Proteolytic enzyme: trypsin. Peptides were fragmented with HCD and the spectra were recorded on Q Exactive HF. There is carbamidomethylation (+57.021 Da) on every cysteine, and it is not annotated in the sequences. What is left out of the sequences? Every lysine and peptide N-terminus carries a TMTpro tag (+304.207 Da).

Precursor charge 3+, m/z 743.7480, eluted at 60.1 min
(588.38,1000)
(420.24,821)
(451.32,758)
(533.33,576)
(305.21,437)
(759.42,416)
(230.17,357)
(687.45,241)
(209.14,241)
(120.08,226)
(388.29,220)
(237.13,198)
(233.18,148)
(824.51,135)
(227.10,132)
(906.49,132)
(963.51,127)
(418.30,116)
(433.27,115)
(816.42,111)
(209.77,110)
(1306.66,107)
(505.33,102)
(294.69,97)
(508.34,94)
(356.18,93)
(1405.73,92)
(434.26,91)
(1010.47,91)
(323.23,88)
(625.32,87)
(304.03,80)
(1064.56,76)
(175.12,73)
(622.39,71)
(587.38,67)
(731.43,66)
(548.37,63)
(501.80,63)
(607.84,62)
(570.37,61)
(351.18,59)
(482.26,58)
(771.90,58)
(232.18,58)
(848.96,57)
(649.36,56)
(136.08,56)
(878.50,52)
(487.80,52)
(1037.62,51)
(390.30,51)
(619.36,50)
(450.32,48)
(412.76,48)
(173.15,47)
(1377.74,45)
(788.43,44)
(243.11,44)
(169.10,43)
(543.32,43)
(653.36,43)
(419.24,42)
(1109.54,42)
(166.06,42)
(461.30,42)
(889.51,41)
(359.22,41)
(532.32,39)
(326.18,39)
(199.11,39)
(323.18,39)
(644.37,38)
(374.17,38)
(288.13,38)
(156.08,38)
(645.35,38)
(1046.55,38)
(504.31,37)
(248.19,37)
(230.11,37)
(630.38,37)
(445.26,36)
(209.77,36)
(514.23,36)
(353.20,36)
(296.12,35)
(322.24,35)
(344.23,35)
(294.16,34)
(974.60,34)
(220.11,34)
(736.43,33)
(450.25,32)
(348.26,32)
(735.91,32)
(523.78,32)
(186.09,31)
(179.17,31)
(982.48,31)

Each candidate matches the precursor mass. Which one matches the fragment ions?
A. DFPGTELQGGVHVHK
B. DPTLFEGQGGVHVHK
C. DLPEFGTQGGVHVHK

C. Matches (b and y ions) = 13 for A, 15 for B and 20 for C.

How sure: 99%
Ions assigned: imm. F at 120.08 | int(QG) at 186.09 | int(PE-CO) at 199.11 | int(VH-CO) at 209.14 | int(PE) at 227.10 | int(TQ) at 230.11 | int(VH) at 237.13 | int(QGG) at 243.11 | int(GVH) at 294.16 | y2++ at 294.69 | cleaved tag at 305.21 | y3++ at 344.23 | int(GGVH) at 351.18 | int(PEF) at 374.17 | y4++ at 412.76 | b1 at 420.24 | y1 at 451.32 | a2 at 505.33 | b2 at 533.33 | y2-H2O at 570.37 | y2 at 588.38 | b3 at 630.38 | y3 at 687.45 | a4 at 731.43 | y11++ at 735.91 | b4 at 759.42 | b12++ at 771.90 | y4 at 824.51 | y13++ at 848.96 | a5 at 878.50 | b5 at 906.49 | b6 at 963.51 | y7 at 1037.62 | b7-H2O at 1046.55 | b7 at 1064.56 | b10 at 1306.66 | a11 at 1377.74 | b11 at 1405.73